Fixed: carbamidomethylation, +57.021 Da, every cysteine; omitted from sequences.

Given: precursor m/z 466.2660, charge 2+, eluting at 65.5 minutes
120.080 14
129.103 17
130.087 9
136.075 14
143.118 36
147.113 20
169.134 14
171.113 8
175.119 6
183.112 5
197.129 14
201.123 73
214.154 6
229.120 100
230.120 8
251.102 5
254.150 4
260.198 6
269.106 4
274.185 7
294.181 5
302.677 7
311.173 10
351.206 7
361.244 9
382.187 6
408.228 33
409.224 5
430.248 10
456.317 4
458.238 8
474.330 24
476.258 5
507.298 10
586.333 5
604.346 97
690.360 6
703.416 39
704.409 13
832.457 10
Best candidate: VEVPVGGFK (near certain, 99%)
Molecular formula: C44H70N10O12
Error: -0.0 ppm
Cleavages seen: 8 of 8
Order taken from the database: none
Peak identities:
120.080 14 imm F
129.103 17 y1-H2O
130.087 9 y1-NH3
136.075 14 ?
143.118 36 ?
147.113 20 y1
169.134 14 internal VP-CO
171.113 8 ?
175.119 6 ?
183.112 5 ?
197.129 14 internal VP
201.123 73 a2
214.154 6 ?
229.120 100 b2
230.120 8 ?
251.102 5 ?
254.150 4 y5++
260.198 6 ?
269.106 4 ?
274.185 7 ?
294.181 5 y2
302.677 7 y6++
311.173 10 internal PVGG
351.206 7 y3
361.244 9 ?
382.187 6 ?
408.228 33 y4
409.224 5 ?
430.248 10 ?
456.317 4 ?
458.238 8 internal PVGGF
474.330 24 ?
476.258 5 ?
507.298 10 y5
586.333 5 ?
604.346 97 y6
690.360 6 ?
703.416 39 y7
704.409 13 ?
832.457 10 y8

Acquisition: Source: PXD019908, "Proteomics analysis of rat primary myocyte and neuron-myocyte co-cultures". This sample is of Rattus norvegicus origin. Conditions of this sample: material: neonatal cardiomyocyte and sympathetic neuron co-culture cells; treatment: co-culture with sympathetic stellate neurons. The protease used was trypsin. Tandem mass spectra were obtained on Q Exactive.